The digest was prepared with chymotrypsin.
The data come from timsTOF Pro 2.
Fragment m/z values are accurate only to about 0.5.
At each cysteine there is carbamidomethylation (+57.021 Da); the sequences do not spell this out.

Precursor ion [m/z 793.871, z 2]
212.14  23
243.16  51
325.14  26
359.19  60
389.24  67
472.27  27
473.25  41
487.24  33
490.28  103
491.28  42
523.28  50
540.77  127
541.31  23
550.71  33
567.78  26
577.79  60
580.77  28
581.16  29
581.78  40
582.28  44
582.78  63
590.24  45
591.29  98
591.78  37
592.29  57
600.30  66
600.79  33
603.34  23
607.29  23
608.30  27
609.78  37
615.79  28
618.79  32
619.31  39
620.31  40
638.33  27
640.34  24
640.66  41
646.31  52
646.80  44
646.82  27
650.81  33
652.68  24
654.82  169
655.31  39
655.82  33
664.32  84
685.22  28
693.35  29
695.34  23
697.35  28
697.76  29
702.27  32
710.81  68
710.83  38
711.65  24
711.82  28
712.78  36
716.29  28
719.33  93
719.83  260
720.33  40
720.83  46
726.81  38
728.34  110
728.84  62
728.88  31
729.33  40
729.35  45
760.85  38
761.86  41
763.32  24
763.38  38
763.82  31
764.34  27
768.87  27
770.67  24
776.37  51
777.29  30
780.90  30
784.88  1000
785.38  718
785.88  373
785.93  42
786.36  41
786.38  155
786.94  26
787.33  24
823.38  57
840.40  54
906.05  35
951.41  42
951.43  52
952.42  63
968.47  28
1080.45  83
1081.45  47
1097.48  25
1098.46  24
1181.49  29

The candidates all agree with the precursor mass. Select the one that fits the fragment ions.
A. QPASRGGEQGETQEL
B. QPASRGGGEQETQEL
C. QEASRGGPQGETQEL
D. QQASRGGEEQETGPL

Candidate B. Looking at matched b and y ions, we get 9 for A, 11 for B, 7 for C and 6 for D.

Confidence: high
Matched peaks: 389.24 -> y3, 490.28 -> y4, 619.31 -> y5, 840.40 -> b9, 968.47 -> b10, 1097.48 -> b11, 728.34 -> b14(2+), 243.16 -> y2-H2O, 472.27 -> y4-H2O, 473.25 -> y4-NH3, 523.28 -> b5-NH3, 693.35 -> b8-H2O, 823.38 -> b9-NH3, 951.43 -> b10-NH3, 1080.45 -> b11-NH3, 654.82 -> b13-H2O(2+), 719.33 -> b14-H2O(2+), 784.88 -> precursor-H2O(2+), 491.28 -> y4 M+1, 1081.45 -> b11-NH3 M+1